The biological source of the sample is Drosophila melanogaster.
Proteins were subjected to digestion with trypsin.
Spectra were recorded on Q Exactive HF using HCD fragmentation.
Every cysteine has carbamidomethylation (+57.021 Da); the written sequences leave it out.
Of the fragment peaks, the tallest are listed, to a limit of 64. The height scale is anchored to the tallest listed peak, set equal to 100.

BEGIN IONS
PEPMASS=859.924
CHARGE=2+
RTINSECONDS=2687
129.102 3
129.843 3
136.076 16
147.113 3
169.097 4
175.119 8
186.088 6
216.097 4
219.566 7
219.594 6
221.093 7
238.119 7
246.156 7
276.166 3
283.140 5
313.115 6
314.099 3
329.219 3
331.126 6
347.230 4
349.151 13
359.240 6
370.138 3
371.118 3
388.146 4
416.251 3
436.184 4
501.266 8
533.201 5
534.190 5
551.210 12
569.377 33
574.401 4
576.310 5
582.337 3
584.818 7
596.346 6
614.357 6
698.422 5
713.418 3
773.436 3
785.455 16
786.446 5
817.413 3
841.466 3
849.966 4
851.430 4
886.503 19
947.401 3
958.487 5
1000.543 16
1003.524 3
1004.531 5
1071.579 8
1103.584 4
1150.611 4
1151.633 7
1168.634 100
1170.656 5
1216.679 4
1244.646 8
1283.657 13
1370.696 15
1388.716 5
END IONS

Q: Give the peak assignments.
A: 175.119 y1 +R, 246.156 y2 +A, 359.240 y3 +L, 569.377 y5 +PI, 698.422 y6 +E, 785.455 y7 +S, 886.503 y8 +T, 1000.543 y9 +N, 1071.579 y10 +A, 1168.634 y11 +P, 584.818 y11++, 1283.657 y12 +D, 1370.696 y13 +S, 221.093 b2 +YG, 349.151 b3 +Q, 436.184 b4 +S, 551.210 b5 +D, 576.310 y11-NH3++, 533.201 b5-H2O, 534.190 b5-NH3, 169.097 internal PA, 186.088 internal GQ, 216.097 internal QS, 283.140 internal PAN, 313.115 internal QSD-H2O, 331.126 internal QSD, 388.146 internal GQSD, 136.076 imm Y

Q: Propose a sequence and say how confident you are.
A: YGQSDPANTSEPILAR (confidence 99%)

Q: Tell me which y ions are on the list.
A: y1, y2, y3, y5, y6, y7, y8, y9, y10, y11, y12 and y13.

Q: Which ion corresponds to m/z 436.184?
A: m/z 436.184 is identified as b4, representing the first 4 residues (YGQS), charge 1+.